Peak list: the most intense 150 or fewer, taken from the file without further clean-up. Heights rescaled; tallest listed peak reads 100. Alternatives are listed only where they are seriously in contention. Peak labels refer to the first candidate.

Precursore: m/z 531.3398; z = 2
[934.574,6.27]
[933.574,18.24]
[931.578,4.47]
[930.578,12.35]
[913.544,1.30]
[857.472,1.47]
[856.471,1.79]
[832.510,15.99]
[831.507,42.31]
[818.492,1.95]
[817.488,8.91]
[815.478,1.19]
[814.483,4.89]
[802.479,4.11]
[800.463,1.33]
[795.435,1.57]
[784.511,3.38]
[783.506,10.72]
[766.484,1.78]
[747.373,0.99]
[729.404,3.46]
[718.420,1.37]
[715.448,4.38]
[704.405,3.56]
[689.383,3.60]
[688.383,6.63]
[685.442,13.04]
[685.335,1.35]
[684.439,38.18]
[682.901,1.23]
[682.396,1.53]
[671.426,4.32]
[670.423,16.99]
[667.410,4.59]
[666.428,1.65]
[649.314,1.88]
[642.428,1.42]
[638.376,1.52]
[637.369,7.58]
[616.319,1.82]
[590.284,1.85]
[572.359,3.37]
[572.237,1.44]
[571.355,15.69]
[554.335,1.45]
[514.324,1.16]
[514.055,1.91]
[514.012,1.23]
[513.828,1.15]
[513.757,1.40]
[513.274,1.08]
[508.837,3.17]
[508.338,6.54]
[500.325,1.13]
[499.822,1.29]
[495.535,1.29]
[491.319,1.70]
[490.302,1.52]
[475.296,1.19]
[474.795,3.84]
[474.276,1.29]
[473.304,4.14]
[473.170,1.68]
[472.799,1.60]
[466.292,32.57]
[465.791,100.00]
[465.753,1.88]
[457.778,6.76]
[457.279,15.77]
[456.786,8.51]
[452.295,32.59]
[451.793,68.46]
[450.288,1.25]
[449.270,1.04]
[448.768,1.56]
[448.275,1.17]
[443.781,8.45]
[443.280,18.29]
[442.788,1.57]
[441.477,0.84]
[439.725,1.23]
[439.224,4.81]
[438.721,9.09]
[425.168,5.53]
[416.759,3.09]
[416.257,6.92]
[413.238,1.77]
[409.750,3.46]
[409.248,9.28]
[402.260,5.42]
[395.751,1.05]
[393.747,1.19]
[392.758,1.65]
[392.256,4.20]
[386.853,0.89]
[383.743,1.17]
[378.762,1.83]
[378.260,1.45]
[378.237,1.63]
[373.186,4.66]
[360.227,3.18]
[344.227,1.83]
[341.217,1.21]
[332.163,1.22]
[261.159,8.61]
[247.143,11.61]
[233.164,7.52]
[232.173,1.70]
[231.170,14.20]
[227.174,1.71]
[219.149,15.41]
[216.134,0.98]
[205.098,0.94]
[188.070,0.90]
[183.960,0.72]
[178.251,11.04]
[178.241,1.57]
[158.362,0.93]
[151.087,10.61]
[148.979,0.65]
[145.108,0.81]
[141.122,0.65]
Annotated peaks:
b2	216.13
int(FV-CO)	219.15
int(IL)	227.17
y2	231.17
y2 M+1	232.17
int(LF-CO)	233.16
int(FV)	247.14
int(LF)	261.16
int(NIL)	341.22
b3	344.23
y3-H2O	360.23
y3	378.24
b7^2+	416.26
b7^2+ M+1	416.76
b8-H2O^2+	456.79
b8-NH3^2+	457.28
b8-NH3^2+ M+1	457.78
b8^2+	465.79
b8^2+ M+1	466.29
y4	491.32
b5	571.36
b5 M+1	572.36
b6-H2O	666.43
b6-NH3	667.41
b6	684.44
b6 M+1	685.44
b7-NH3	814.48
b7	831.51
b7 M+1	832.51
b8-NH3	913.54
b8	930.58
b8 M+1	931.58
y8	933.57
y8 M+1	934.57
Peptide matches: {"KSKNILFVI": "confident"}
Precursor mass error: +0.5 ppm
Backbone bonds with an ion: 7 of 8
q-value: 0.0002
Order not fixed by the main ion series: N4-I5

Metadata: The biological material was derived from Homo sapiens. HLA class I immunoaffinity purification with pan-HLA antibody W6/32 from CD34-enriched progenitor cells; peptides separated on 25 cm PepMap nano-LC column, 90 min gradient, Orbitrap Fusion Lumos, data-dependent top-speed CID, m/z 400–650. Recorded for this sample: material: CD34-enriched hematopoietic progenitor cells from mobilized blood; clinical group: benign (no hematological malignancy); extract: HLA class I peptides (W6/32 immunoaffinity); method: nano-LC-MS/MS, Orbitrap Fusion Lumos, CID, positive. The analysis was done without digesting the sample with a protease. Ions fragmented via CID.